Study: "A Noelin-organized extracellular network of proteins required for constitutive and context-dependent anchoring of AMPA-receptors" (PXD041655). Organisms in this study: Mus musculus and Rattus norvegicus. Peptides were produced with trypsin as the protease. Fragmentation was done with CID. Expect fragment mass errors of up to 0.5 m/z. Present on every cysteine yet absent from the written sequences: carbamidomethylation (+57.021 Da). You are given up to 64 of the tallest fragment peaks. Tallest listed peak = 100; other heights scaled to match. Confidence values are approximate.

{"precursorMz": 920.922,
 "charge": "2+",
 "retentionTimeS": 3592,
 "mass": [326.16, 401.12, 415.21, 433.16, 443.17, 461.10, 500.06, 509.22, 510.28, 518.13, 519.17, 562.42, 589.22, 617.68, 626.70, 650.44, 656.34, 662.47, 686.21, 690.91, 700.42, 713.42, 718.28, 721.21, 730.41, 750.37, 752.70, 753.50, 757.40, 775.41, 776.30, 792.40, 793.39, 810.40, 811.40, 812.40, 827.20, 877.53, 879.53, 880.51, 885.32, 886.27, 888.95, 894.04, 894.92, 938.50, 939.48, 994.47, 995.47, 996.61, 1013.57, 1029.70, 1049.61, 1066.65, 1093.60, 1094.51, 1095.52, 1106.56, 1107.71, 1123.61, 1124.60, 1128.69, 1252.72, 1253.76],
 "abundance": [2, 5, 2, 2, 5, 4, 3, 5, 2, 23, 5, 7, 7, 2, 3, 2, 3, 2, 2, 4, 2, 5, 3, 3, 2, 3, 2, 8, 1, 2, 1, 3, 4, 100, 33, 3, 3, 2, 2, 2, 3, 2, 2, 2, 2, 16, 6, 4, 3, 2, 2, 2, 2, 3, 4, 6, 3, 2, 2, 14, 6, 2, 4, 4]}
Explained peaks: y6 = 721.21, y7 +A = 792.40, y8 +S = 879.53, y9 +D = 994.47, y10 +V = 1093.60, y14++ = 753.50, b4 = 433.16, b7-H2O = 730.41
Match: MGFPSN(+0.98)IVDSAAENM(+15.99)IK
Est. probability: 75%